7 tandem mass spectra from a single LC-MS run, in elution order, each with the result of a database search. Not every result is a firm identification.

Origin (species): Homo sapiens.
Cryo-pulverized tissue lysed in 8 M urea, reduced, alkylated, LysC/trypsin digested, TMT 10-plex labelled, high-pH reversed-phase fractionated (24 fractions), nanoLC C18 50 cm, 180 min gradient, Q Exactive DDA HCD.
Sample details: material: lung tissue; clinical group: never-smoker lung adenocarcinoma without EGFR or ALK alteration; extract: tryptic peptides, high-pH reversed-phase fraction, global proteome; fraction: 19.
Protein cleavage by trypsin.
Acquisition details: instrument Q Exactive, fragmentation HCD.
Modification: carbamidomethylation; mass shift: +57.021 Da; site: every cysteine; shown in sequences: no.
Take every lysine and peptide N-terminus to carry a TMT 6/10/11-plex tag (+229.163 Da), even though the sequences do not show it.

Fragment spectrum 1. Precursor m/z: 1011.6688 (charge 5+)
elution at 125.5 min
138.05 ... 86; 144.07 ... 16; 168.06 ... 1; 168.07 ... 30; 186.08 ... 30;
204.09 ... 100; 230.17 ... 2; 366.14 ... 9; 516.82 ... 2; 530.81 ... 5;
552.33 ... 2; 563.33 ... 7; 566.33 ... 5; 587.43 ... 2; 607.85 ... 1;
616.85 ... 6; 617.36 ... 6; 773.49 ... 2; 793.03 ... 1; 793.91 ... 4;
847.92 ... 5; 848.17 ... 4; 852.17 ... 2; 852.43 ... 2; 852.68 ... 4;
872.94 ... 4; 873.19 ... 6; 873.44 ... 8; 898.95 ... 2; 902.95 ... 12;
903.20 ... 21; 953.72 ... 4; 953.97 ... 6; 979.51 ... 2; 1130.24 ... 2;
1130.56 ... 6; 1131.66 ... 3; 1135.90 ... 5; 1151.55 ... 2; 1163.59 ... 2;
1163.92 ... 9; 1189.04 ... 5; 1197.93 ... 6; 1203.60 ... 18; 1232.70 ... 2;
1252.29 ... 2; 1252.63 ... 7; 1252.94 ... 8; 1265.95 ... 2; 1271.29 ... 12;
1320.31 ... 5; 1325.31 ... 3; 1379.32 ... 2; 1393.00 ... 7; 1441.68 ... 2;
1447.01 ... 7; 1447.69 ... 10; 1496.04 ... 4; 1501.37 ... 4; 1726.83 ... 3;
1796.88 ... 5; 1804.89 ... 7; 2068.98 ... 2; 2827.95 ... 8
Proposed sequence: KGETWATPN[Glycan:HexNAc5Hex3Fuc1]CSEATCEGNNVISLRPR with an M+1 precursor
Posterior probability: 0.90
Theoretical neutral mass: 5052.3103 Da
Bonds covered: 7 of 25
Stretches of unproven order: G2-E3, T4-W5, P8-E12, A13-E16, G17-R26
Ions assigned:
* 138.05 = oxonium HexNAc fragment
* 144.07 = oxonium HexNAc fragment
* 168.07 = oxonium HexNAc-2H2O
* 186.08 = oxonium HexNAc-H2O
* 204.09 = oxonium HexNAc
* 230.17 = cleaved tag
* 366.14 = oxonium HexHexNAc
* 530.81 = b5²⁺
* 563.33 = y10²⁺
* 566.33 = b6²⁺
* 587.43 = b1
* 607.85 = b7-H2O²⁺
* 616.85 = b7²⁺
* 617.36 = b7²⁺ 13C
* 773.49 = b3
* 793.91 = y14²⁺
* 852.17 = Y0⁴⁺
* 852.43 = Y0⁴⁺ 13C
* 852.68 = Y0⁴⁺ 13C2
* 902.95 = Y1⁴⁺
* 903.20 = Y1⁴⁺ 13C
* 953.72 = Y2⁴⁺
* 953.97 = Y2⁴⁺ 13C
* 1131.66 = b6
* 1135.90 = Y0³⁺
* 1203.60 = Y1³⁺
* 1232.70 = b7
* 1252.29 = Y1+Fuc³⁺
* 1252.63 = Y1+Fuc³⁺ 13C
* 1271.29 = Y2³⁺
* 1325.31 = Y3³⁺
* 1379.32 = Y4³⁺
* 1804.89 = Y1²⁺

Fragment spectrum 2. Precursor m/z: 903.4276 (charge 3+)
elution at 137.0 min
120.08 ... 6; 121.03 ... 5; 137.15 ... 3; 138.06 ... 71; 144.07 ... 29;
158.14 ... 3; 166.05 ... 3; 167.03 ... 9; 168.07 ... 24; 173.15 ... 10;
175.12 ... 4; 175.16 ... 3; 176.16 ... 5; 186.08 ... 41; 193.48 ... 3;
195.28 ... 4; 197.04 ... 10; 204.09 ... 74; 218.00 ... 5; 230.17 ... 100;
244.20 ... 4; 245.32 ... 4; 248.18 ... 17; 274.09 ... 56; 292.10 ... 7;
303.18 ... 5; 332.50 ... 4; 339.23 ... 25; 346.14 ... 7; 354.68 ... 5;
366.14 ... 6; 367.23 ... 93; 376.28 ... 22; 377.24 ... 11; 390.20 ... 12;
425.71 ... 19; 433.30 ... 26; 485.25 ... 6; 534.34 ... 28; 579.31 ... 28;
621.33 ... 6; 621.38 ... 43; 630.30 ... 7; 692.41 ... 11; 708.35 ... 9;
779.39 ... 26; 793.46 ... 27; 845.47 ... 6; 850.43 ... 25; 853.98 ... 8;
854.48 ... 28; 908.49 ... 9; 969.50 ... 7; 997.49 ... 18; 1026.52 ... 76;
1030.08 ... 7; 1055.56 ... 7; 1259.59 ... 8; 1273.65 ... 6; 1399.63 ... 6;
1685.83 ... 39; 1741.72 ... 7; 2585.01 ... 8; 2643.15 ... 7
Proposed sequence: HPDEAAFFDTASTGK plus O-linked sugar of composition HexNAc1Hex1NeuAc1 (+656.228 Da), site not determined
Posterior probability: 0.90
Ions assigned:
* 120.08 = immonium F
* 138.06 = oxonium HexNAc fragment
* 144.07 = oxonium HexNAc fragment
* 168.07 = oxonium HexNAc-2H2O
* 186.08 = oxonium HexNAc-H2O
* 204.09 = oxonium HexNAc
* 230.17 = cleaved tag
* 274.09 = oxonium NeuAc-H2O
* 292.10 = oxonium NeuAc
* 339.23 = a1
* 354.68 = b4²⁺
* 366.14 = oxonium HexHexNAc
* 367.23 = b1
* 376.28 = y1
* 390.20 = b5²⁺
* 425.71 = b6²⁺
* 433.30 = y2
* 534.34 = y3
* 579.31 = b3
* 621.38 = y4
* 630.30 = b9²⁺
* 692.41 = y5
* 708.35 = b4
* 779.39 = b5
* 793.46 = y6
* 850.43 = b6
* 908.49 = y7
* 969.50 = a7
* 997.49 = b7
* 1026.52 = Y0²⁺
* 1055.56 = y8
* 1259.59 = b9
* 1273.65 = y10
* 1685.83 = y14

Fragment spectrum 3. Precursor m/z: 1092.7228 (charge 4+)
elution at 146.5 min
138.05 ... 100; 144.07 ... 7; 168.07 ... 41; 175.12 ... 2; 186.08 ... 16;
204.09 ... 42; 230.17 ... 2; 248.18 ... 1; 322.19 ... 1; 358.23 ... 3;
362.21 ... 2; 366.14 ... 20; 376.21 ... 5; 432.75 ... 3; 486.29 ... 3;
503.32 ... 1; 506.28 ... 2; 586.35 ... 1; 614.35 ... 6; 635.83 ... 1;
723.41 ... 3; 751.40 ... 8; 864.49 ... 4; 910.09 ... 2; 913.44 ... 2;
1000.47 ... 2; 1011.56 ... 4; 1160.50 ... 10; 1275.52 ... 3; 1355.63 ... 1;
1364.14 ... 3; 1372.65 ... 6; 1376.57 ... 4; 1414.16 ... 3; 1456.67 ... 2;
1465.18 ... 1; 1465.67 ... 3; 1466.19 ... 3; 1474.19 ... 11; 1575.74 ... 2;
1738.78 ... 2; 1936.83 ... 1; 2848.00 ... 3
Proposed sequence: no reliable match

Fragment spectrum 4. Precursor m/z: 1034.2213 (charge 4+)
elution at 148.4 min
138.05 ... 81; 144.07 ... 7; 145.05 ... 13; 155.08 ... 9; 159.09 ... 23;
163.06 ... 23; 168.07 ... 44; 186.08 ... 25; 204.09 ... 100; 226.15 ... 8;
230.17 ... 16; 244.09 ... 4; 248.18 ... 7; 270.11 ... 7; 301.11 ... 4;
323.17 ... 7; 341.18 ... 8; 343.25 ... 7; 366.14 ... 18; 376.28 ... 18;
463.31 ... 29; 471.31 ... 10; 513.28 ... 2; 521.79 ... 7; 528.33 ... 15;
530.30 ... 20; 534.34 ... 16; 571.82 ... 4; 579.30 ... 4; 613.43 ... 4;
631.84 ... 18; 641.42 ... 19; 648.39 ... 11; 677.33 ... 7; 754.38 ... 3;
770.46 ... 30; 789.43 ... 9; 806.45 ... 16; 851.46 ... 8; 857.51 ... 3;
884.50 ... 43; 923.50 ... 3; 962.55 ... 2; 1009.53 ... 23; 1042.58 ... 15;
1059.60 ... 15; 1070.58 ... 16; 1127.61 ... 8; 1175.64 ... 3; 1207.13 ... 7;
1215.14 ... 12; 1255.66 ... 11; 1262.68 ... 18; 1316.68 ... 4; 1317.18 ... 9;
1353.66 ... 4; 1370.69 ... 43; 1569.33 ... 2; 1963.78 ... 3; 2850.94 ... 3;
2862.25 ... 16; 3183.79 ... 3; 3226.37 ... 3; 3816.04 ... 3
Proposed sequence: LQGLENWGQDPGVSAN[Glycan:HexNAc2Hex8]ASK with an M+2 precursor
Posterior probability: 0.90
Theoretical neutral mass: 4130.8566 Da
Bonds covered: 16 of 18
Stretches of unproven order: G12-V13, S14-A15
Ions assigned:
* 138.05 = oxonium HexNAc fragment
* 144.07 = oxonium HexNAc fragment
* 155.08 = int(PG)
* 159.09 = immonium W
* 168.07 = oxonium HexNAc-2H2O
* 186.08 = oxonium HexNAc-H2O
* 204.09 = oxonium HexNAc
* 230.17 = cleaved tag
* 244.09 = int(EN)
* 270.11 = int(DPG)
* 301.11 = int(GQD)
* 341.18 = int(PGVS)
* 343.25 = b1
* 366.14 = oxonium HexHexNAc
* 376.28 = y1
* 463.31 = y2
* 471.31 = b2
* 521.79 = y9-NH3²⁺
* 528.33 = b3
* 530.30 = y9²⁺
* 534.34 = y3
* 579.30 = y10-NH3²⁺
* 613.43 = a4
* 641.42 = b4
* 648.39 = y4
* 770.46 = b5
* 789.43 = y6-NH3
* 806.45 = y6
* 884.50 = b6
* 962.55 = y8
* 1042.58 = y9-NH3
* 1059.60 = y9
* 1070.58 = b7
* 1127.61 = b8
* 1215.14 = Y0²⁺
* 1255.66 = b9
* 1316.68 = Y1²⁺
* 1317.18 = Y1²⁺ 13C
* 1353.66 = b10-NH3
* 1370.69 = b10

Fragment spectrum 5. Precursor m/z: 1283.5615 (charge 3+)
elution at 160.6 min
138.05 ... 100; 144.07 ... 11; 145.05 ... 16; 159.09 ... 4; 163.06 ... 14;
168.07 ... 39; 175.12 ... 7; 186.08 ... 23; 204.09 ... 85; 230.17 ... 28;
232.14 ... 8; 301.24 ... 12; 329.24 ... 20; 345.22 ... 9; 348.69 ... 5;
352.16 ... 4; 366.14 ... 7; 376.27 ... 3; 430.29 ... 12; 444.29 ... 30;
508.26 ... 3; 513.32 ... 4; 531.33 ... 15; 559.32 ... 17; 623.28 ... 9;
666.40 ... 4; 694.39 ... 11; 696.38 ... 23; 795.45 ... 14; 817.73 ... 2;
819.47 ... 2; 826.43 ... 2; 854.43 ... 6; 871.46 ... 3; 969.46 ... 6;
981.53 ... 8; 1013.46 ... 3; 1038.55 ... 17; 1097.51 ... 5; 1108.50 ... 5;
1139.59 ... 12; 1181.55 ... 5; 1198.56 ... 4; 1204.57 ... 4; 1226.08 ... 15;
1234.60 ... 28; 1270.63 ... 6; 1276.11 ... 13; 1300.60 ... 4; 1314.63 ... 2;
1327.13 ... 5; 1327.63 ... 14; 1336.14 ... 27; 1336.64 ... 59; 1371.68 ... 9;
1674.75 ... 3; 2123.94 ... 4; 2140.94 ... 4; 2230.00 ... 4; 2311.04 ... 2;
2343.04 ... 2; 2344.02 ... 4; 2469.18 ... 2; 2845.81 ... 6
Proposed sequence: VTTYCN[Glycan:HexNAc2Hex6]ETMTGWVHDVLGR with an M+2 precursor
Posterior probability: 0.90
Theoretical neutral mass: 3845.6584 Da
Bonds covered: 17 of 18
Stretches of unproven order: N6-E7
Ions assigned:
* 138.05 = oxonium HexNAc fragment
* 144.07 = oxonium HexNAc fragment
* 159.09 = immonium W
* 168.07 = oxonium HexNAc-2H2O
* 175.12 = y1
* 186.08 = oxonium HexNAc-H2O
* 204.09 = oxonium HexNAc
* 230.17 = cleaved tag
* 232.14 = y2
* 301.24 = a1
* 329.24 = b1
* 345.22 = y3
* 348.69 = y6²⁺
* 352.16 = int(VHD)
* 366.14 = oxonium HexHexNAc
* 430.29 = b2
* 444.29 = y4
* 513.32 = b3-H2O
* 531.33 = b3
* 559.32 = y5
* 666.40 = a4
* 694.39 = b4
* 696.38 = y6
* 795.45 = y7
* 826.43 = a5
* 854.43 = b5
* 981.53 = y8
* 1038.55 = y9
* 1097.51 = b7
* 1139.59 = y10
* 1198.56 = b8
* 1234.60 = Y0²⁺
* 1270.63 = y11
* 1336.14 = Y1²⁺
* 1336.64 = Y1²⁺ 13C
* 1371.68 = y12

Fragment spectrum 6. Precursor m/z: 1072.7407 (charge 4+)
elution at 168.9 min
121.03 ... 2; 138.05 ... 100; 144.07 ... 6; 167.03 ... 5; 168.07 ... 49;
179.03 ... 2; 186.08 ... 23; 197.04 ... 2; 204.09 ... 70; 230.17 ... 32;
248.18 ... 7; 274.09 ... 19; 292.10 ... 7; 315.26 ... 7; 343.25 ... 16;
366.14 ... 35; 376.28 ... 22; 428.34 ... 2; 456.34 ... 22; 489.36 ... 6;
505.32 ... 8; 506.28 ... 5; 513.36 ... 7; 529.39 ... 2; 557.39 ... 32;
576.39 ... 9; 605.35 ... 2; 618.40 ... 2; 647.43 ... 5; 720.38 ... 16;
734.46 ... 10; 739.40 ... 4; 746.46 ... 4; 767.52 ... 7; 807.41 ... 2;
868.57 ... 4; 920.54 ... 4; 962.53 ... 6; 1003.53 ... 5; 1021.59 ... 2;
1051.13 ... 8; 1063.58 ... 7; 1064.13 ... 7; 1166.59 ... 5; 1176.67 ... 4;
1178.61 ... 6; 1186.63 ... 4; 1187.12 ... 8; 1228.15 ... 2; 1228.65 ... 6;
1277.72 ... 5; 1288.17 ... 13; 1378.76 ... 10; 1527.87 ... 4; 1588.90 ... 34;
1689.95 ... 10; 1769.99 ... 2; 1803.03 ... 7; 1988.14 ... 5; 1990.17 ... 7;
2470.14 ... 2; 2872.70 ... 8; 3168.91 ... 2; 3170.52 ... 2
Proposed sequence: FEVDSPVYN[Glycan:HexNAc4Hex5NeuAc1]ATWSASLK with an M+2 precursor
Posterior probability: 0.90
Theoretical neutral mass: 4284.9236 Da
Bonds covered: 13 of 16
Stretches of unproven order: F1-E2, P6-V7, N9-A10
Ions assigned:
* 138.05 = oxonium HexNAc fragment
* 144.07 = oxonium HexNAc fragment
* 168.07 = oxonium HexNAc-2H2O
* 186.08 = oxonium HexNAc-H2O
* 204.09 = oxonium HexNAc
* 230.17 = cleaved tag
* 274.09 = oxonium NeuAc-H2O
* 292.10 = oxonium NeuAc
* 366.14 = oxonium HexHexNAc
* 376.28 = y1
* 489.36 = y2
* 506.28 = b2
* 576.39 = y3
* 605.35 = b3
* 647.43 = y4
* 720.38 = b4
* 734.46 = y5
* 807.41 = b5
* 920.54 = y6
* 1003.53 = b7
* 1021.59 = y7
* 1166.59 = b8
* 1186.63 = Y0²⁺
* 1187.12 = Y0²⁺ 13C
* 1288.17 = Y1²⁺

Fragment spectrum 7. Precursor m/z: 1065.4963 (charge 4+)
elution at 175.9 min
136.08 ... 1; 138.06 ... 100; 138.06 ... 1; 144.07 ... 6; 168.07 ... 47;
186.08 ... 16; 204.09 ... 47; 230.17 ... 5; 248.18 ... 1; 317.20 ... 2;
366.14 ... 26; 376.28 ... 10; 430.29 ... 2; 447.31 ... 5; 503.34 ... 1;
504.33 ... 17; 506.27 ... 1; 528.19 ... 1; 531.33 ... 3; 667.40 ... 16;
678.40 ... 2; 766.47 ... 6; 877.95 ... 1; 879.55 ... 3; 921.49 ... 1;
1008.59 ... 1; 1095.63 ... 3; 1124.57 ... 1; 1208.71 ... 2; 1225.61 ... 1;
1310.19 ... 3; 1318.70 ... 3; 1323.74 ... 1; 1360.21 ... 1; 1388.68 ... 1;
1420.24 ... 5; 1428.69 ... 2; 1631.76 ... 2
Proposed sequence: SLTFN[Glycan:HexNAc4Hex5]ETYQDISELVYGAK
Posterior probability: 0.90
Theoretical neutral mass: 4257.9603 Da
Precursor mass error: -1.0 ppm
Bonds covered: 15 of 18
Stretches of unproven order: N5-E6, T7-Q9
Ions assigned:
* 136.08 = immonium Y
* 138.06 = oxonium HexNAc fragment
* 144.07 = oxonium HexNAc fragment
* 168.07 = oxonium HexNAc-2H2O
* 186.08 = oxonium HexNAc-H2O
* 204.09 = oxonium HexNAc
* 230.17 = cleaved tag
* 317.20 = b1
* 366.14 = oxonium HexHexNAc
* 376.28 = y1
* 430.29 = b2
* 447.31 = y2
* 503.34 = a3
* 504.33 = y3
* 528.19 = oxonium Hex2HexNAc
* 531.33 = b3
* 667.40 = y4
* 678.40 = b4
* 766.47 = y5
* 879.55 = y6
* 921.49 = b6
* 1008.59 = y7
* 1095.63 = y8
* 1208.71 = y9
* 1318.70 = Y0²⁺
* 1323.74 = y10
* 1420.24 = Y1²⁺
* 1428.69 = b10